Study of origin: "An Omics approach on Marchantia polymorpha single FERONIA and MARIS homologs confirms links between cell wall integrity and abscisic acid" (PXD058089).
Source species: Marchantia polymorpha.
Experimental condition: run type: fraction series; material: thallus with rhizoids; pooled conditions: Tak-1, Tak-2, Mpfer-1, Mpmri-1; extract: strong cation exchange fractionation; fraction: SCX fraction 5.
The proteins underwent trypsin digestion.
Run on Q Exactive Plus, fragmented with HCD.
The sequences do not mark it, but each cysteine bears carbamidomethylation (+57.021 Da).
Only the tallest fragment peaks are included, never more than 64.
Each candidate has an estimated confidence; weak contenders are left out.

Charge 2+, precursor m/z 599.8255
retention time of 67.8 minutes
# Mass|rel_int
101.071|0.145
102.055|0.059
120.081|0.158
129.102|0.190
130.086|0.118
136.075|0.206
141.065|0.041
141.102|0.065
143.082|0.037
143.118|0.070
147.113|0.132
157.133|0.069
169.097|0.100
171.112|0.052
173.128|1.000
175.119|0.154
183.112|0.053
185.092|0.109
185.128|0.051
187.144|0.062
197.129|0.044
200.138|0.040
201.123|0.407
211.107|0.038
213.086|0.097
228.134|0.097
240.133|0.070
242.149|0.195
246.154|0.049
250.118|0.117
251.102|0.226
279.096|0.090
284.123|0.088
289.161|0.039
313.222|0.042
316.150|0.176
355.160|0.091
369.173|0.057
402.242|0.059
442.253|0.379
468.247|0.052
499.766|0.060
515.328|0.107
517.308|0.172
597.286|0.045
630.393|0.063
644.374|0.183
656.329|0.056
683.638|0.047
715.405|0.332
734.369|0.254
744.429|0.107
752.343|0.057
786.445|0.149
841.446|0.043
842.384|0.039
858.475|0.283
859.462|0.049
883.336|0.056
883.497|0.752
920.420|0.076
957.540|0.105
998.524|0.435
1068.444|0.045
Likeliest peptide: TVDPAAELINR
Conf.: firm, 99%
Mods: none | Share of listed intensity explained: 58% | Neutral mass: 1197.636 Da
Marked peaks: a2 (173.13), y8 (883.50), y9 (998.52), b2 (201.12), y8^2+ (442.25), y6 (715.41), y5 (644.37), b3 (316.15), y1 (175.12), y7 (786.45), int. DP-CO (185.09), y4 (515.33), int. PA (169.10), int. DP (213.09), int. IN (228.13), int. DPAA (355.16), int. DPA (284.12), int. PAA (240.13), int. PA-CO (141.10), y9^2+ (499.77), immonium E (102.06), y3 (402.24), b2-H2O (183.11), int. IN-CO (200.14), y2 (289.16), int. AA (143.08)
Likely co-fragmented peptide: AGLVNNLGTIAR, charge 2, m/z 599.85; its peaks: b3 (242.15), y2 (246.15), y5 (517.31), y6 (630.39), y8 (858.48), y9 (957.54)